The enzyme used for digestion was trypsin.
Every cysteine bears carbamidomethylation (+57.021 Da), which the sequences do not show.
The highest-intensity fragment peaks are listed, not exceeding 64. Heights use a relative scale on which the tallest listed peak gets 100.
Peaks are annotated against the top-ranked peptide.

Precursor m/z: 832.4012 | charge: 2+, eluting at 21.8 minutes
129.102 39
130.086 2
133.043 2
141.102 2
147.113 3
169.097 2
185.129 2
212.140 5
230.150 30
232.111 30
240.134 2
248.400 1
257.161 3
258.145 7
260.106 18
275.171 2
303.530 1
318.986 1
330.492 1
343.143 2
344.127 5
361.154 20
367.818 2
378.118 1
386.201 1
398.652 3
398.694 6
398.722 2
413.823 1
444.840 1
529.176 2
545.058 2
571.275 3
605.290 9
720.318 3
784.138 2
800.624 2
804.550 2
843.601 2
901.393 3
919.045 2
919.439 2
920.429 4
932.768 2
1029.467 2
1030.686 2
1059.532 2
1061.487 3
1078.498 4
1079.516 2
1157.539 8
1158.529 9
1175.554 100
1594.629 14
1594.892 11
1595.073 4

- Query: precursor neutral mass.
  1662.788 Da [(m/z − 1.00728) × 2].

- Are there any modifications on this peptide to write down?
  The answer is no.

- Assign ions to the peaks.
  147.11	y1 +K
275.17	y2 +Q
605.29	y5 +NSE
720.32	y6 +D
920.43	y8 +SL
1078.50	y10 +GT
1175.55	y11 +P
260.11	b2 +CV
361.15	b3 +T
129.10	y1-H2O
130.09	y1-NH3
257.16	y2-H2O
258.15	y2-NH3
386.20	y3-H2O
1061.49	y10-NH3
1157.54	y11-H2O
1158.53	y11-NH3
343.14	b3-H2O
133.04	a1
232.11	a2
212.14	internal TK-H2O
230.15	internal TK
571.28	internal PGTSLD

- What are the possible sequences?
    CVTKPGTSLDNSEQK 99%

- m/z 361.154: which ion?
  m/z 361.154 represents b3, namely the first 3 residues (CVT), charge 1+.

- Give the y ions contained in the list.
  y1, y2, y5, y6, y8, y10 and y11.

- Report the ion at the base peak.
  It is y11 at m/z 1175.554: the last 11 residues (PGTSLDNSEQK), charge 1+.